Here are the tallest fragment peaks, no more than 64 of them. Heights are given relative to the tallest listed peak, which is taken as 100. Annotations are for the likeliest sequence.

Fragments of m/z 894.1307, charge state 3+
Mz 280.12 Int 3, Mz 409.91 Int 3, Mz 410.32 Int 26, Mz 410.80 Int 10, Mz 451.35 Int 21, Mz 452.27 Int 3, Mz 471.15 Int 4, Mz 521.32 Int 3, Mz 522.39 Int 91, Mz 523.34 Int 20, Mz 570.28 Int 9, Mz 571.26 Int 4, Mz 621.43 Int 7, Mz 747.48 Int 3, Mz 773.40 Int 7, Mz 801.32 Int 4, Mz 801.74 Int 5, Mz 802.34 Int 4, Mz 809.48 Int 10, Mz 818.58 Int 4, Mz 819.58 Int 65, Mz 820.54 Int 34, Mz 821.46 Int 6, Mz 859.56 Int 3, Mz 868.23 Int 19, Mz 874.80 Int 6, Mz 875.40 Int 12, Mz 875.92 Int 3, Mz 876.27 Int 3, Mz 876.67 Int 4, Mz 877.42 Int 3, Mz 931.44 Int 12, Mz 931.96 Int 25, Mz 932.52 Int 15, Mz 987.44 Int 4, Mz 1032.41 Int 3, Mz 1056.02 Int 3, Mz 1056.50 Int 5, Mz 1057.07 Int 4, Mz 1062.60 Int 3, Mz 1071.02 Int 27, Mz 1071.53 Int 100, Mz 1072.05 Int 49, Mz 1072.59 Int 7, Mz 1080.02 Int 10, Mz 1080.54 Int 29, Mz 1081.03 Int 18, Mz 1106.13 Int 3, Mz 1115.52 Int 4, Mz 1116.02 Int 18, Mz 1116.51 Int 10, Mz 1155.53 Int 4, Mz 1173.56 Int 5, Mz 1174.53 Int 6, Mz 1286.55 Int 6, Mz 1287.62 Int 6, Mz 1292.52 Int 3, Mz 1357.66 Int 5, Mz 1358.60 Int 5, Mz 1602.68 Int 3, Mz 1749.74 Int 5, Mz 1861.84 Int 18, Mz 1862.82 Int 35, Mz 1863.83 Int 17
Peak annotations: y1 +K[TMTpro] = 451.35, y2 +A = 522.39, y3 +V = 621.43, y5 +PT = 819.58, y5++ = 410.32, y6 +I = 932.52, y16++ = 1056.02, b5 = 471.15, b6 +V = 570.28, b10 = 987.44, b11 +W = 1173.56, b12 +L = 1286.55, b13 +A = 1357.66, b15++ +DE = 801.32, b17 +FI = 1861.84, b17++ = 931.44, b20++ +PTV = 1080.02, b21++ +A = 1116.02, y7-NH3 = 1062.60, b20-H2O++ = 1071.02, y1 13C = 452.27, y2 13C = 523.34, b6 13C = 571.26, y5 13C = 820.54, b12 13C = 1287.62
Putative peptide: NAADVVSDQSWLADEFIPTVAK[TMTpro]
Match confidence: 0.99
Modified residues: a TMTpro tag on K22
Precursor error: -0.5 ppm
Intensity explained: 48%
Cleavages seen: 12 of 21
Source protein: Malate dehydrogenase (mdh, A0A291QDZ5)
Protein's organism: Streptomyces formicae
Precursor neutral mass: 2679.370 Da

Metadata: The sample comes from Streptomyces formicae. Protease used: trypsin. For these measurements the instrument was Orbitrap Eclipse and fragmentation was done by CID. Fragment tolerance: 0.5 m/z.